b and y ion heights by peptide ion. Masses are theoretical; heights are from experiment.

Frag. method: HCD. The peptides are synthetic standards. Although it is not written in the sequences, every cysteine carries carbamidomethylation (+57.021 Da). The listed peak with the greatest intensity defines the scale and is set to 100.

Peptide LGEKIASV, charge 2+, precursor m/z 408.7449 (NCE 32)
118.09 64 y1
171.11 38 b2
205.12 54 y2
276.16 5 y3
300.16 11 b3
428.25 100 b4
517.33 27 y5
541.33 18 b5
612.37 22 b6
646.38 15 y6
699.40 21 b7
703.40 78 y7

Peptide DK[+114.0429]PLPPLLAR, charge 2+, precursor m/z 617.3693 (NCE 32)
175.12 2 y1
333.72 11 y6(2+)
358.17 11 b2
559.86 3 y9(2+)
568.31 2 b4
569.38 3 y5
666.43 30 y6
779.51 4 y7
876.57 100 y8

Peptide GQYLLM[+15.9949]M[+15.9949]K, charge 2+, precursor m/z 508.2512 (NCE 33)
147.11 38 y1
186.09 100 b2
294.15 17 y2
334.18 3 y5(2+)
349.15 24 b3
415.71 4 y6(2+)
441.18 29 y3
462.23 2 b4
554.27 53 y4
667.35 36 y5
830.42 45 y6

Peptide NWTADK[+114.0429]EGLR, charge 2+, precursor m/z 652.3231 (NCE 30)
175.12 9 y1
288.20 5 y2
301.13 29 b2
345.22 10 y3
402.18 7 b3
416.22 2 y6(2+)
451.74 2 y7(2+)
474.27 9 y4
502.26 6 y8(2+)
595.30 12 y9(2+)
716.40 16 y5
831.43 20 y6
902.47 46 y7
1003.52 100 y8

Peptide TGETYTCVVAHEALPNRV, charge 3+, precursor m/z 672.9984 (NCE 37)
118.09 10 y1
159.08 97 b2
288.12 48 b3
388.23 12 y3
389.17 13 b4
468.26 51 y8(2+)
485.28 80 y4
503.78 9 y9(2+)
553.31 13 y10(2+)
598.37 29 y5
602.84 12 y11(2+)
669.40 57 y6
682.86 14 y12(2+)
733.38 26 y13(2+)
798.45 62 y7
814.91 12 y14(2+)
865.44 9 y15(2+)
935.51 76 y8
1006.54 100 y9
1105.61 74 y10
1204.68 15 y11
1364.71 13 y12
1465.76 7 y13

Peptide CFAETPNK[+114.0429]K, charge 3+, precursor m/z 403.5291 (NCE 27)
147.11 12 y1
300.68 61 y4(2+)
308.11 61 b2
351.20 7 y5(2+)
379.14 78 b3
389.25 21 y2
503.29 31 y3
508.19 66 b4
600.35 100 y4
609.23 13 b5
701.39 14 y5
830.44 4 y6

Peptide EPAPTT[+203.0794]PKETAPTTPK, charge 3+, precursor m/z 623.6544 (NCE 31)
147.11 6 y1
227.10 7 b2
244.17 100 y2
272.16 17 y5(2+)
298.14 5 b3
345.21 14 y3
446.26 2 y4
486.77 2 y9(2+)
535.30 20 y10(2+)
543.31 44 y5
614.35 9 y6
687.36 4 y11(2+)
715.40 11 y7
786.41 19 y13(2+)
821.93 11 y14(2+)
844.44 9 y8
972.54 2 y9
1025.52 1 b8
1069.59 55 y10
1423.70 2 b12

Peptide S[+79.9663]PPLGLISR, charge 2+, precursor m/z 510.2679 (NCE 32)
175.12 12 y1
262.15 5 y2
375.24 7 y3
378.24 17 y7(2+)
426.77 23 y8(2+)
488.32 5 y4
545.34 39 y5
658.42 73 y6
755.48 100 y7

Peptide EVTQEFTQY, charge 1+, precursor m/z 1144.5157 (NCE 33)
229.12 47 b2
310.14 28 y2
330.17 23 b3
411.19 16 y3
458.22 45 b4
558.26 10 y4
587.27 100 b5
687.30 5 y5
734.34 25 b6
835.38 12 b7
963.44 6 b8

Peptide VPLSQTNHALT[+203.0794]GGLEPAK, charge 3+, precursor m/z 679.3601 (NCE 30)
147.11 8 y1
197.13 27 b2
315.20 100 y3
397.24 4 b4
439.23 13 b8(2+)
444.25 5 y4
474.75 37 b9(2+)
531.29 16 b10(2+)
671.37 26 y7
877.45 5 b8
1061.57 6 b10

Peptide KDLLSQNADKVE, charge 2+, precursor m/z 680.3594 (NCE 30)
148.06 11 y1
244.13 37 b2
247.13 26 y2
357.21 26 b3
375.22 15 y3
470.30 26 b4
557.30 19 b10(2+)
561.29 11 y5
606.83 100 b11(2+)
870.47 26 b8
890.42 41 y8
985.49 52 b9
1003.51 11 y9
1113.59 26 b10
1116.59 11 y10

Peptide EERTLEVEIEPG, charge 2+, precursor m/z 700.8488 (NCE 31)
173.09 100 y2
302.13 2 y3
429.22 2 b7(2+)
493.74 7 b8(2+)
550.29 2 b9(2+)
629.33 1 b5
758.37 7 b6
857.44 9 b7
986.48 33 b8
1099.56 15 b9
1228.61 64 b10

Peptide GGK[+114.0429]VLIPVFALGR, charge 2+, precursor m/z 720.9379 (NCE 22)
232.14 3 y2
345.22 2 y3
357.19 27 b3
416.26 3 y4
456.26 40 b4
563.33 4 y5
569.34 29 b5
663.92 17 y11(2+)
682.42 76 b6
692.43 3 y12(2+)
759.45 100 y7
872.54 31 y8
878.55 2 b8
985.62 45 y9
1025.61 2 b9
1084.69 22 y10
1096.65 2 b10
1209.74 3 b11